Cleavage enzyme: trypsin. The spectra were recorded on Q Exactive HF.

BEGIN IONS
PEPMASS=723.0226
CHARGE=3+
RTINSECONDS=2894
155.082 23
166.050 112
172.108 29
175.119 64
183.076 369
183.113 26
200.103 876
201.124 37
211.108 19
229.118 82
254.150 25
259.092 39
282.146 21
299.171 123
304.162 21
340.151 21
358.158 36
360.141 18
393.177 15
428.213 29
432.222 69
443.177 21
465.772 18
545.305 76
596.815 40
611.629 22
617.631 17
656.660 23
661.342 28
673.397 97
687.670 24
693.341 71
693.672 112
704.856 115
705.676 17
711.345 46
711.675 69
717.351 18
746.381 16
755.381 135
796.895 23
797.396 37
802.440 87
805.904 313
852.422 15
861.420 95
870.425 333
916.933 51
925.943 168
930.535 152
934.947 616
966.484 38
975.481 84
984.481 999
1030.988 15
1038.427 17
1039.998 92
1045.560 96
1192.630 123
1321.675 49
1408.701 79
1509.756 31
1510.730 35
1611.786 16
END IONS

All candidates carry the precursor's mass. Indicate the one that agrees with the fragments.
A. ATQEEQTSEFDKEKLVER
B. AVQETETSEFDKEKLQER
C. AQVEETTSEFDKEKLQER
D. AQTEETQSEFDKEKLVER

Option: C; peptide: AQVEETTSEFDKEKLQER. Matched b and y ions: 2 for A, 21 for B, 24 for C and 4 for D.

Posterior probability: 99%
Fragment annotation: {"984.481": "y16^2+", "200.103": "b2", "934.947": "y15^2+", "183.076": "b2-NH3", "870.425": "y14^2+", "805.904": "y13^2+", "925.943": "y15-H2O^2+", "930.535": "y7", "755.381": "y12^2+", "1192.630": "y9", "299.171": "b3", "704.856": "y11^2+", "673.397": "y5", "1045.560": "y8", "861.420": "y14-H2O^2+", "1039.998": "y17-NH3^2+", "802.440": "y6", "975.481": "y16-H2O^2+", "229.118": "int VE", "1408.701": "y11", "545.305": "y4", "432.222": "y3", "175.119": "y1", "1321.675": "y10", "596.815": "y9^2+", "259.092": "int EE", "201.124": "int VE-CO", "797.396": "y13-NH3^2+", "358.158": "int VEE", "1509.756": "y12", "428.213": "b4", "172.108": "a2", "661.342": "y10^2+", "796.895": "y13-H2O^2+", "656.660": "y16^3+", "340.151": "int VEE-H2O", "282.146": "b3-NH3", "304.162": "y2", "211.108": "int VE-H2O", "717.351": "parent-NH3^3+", "465.772": "y7^2+", "360.141": "int EET", "746.381": "y12-H2O^2+"}